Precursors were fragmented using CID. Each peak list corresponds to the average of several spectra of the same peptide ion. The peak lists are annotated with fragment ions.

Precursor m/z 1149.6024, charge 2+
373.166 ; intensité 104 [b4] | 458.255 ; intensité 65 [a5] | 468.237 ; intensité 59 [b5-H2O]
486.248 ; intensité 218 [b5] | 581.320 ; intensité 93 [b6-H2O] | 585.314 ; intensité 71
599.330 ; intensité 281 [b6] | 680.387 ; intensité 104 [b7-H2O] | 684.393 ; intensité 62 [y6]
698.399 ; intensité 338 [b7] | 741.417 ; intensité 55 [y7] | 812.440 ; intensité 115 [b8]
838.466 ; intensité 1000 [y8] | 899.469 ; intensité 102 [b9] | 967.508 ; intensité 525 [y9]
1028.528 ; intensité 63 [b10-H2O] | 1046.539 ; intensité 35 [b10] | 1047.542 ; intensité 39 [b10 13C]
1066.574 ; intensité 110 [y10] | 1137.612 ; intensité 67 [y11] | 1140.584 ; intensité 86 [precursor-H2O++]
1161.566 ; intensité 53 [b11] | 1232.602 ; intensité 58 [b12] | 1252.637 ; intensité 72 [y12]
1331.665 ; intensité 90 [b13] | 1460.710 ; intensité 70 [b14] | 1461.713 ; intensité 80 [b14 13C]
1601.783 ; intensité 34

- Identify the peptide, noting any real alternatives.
  EATAILVNSFDAVEPGPAEVLR, 0.99

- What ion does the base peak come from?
  m/z 838.466 is labelled y8, which refers to the last 8 residues (PGPAEVLR), charge 1+.